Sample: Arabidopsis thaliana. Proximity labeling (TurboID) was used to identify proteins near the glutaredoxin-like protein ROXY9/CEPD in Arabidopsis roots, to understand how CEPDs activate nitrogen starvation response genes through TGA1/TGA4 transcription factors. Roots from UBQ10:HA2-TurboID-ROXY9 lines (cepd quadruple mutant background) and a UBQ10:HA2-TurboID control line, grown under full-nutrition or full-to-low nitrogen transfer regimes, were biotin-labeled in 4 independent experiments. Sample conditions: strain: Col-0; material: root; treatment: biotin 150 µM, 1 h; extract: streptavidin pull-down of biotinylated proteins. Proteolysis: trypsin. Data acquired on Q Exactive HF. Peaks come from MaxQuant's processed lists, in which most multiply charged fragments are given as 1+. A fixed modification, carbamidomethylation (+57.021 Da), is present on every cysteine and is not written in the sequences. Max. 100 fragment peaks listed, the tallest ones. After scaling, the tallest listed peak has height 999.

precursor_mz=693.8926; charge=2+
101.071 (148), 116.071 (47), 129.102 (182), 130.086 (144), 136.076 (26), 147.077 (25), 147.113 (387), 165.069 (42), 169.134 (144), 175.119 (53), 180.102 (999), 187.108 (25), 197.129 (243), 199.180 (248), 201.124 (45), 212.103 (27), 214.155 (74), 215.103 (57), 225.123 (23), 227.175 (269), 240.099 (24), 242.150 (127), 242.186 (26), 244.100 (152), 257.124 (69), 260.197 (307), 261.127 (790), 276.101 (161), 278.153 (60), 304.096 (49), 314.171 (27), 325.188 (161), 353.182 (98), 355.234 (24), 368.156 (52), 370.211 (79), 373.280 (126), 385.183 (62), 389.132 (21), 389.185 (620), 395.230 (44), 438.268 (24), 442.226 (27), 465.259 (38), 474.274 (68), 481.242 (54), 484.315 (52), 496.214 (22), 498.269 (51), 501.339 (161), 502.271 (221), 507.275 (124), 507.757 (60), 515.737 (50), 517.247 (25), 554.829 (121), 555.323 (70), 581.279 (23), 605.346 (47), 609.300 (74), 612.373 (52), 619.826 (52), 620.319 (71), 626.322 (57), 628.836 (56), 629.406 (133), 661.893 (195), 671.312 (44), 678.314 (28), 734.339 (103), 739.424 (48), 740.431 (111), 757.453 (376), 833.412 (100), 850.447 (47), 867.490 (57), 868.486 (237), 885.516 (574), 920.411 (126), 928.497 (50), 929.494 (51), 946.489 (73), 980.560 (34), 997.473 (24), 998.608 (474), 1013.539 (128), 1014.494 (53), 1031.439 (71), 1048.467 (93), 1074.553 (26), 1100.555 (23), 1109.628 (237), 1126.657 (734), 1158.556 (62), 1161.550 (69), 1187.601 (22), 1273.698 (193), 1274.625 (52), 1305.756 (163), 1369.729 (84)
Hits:
* LM[+15.9949]QLQQQQLLK [secure]
Mods: oxidation on M2; Chemical formula: C60H107N17O18S; Error: +0.4 ppm; Intensity explained: 64%; Backbone bonds with an ion: 9 of 10; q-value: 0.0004; Precursor neutral mass: 1385.771 Da; Residues whose order the peaks leave open: none
Assigned peaks: 261.127 is b2 | 1126.657 is y9 | 389.185 is b3 | 885.516 is y7 | 998.608 is y8 | 147.113 is y1 | 757.453 is y6 | 260.197 is y2 | 227.175 is int LL | 199.180 is int LL-CO | 197.129 is b2-CH4SO | 1109.628 is y9-NH3 | 868.486 is y7-NH3 | 502.271 is b4 | 661.893 is precursor-CH4SO++ | 1273.698 is y10 | 129.102 is y1-H2O | 501.339 is y4 | 325.188 is b3-CH4SO | 276.101 is int M[+15.9949]Q | 101.071 is Q immonium | 130.086 is y1-NH3 | 242.150 is int QL | 373.280 is y3 | 740.431 is y6-NH3 | 370.211 is int QLQ | 214.155 is int QL-CO | 555.323 is y9-NH3++ | 257.124 is int QQ | 474.274 is a4 | 385.183 is int QQQ | 628.836 is y10-NH3++ | 1014.494 is b8 | 612.373 is y5-NH3 | 484.315 is y4-NH3 | 498.269 is int QLQQ | 242.186 is y2-H2O | 517.247 is int M[+15.9949]QLQ | 438.268 is b4-CH4SO | 997.473 is b8-NH3 | 355.234 is int QLL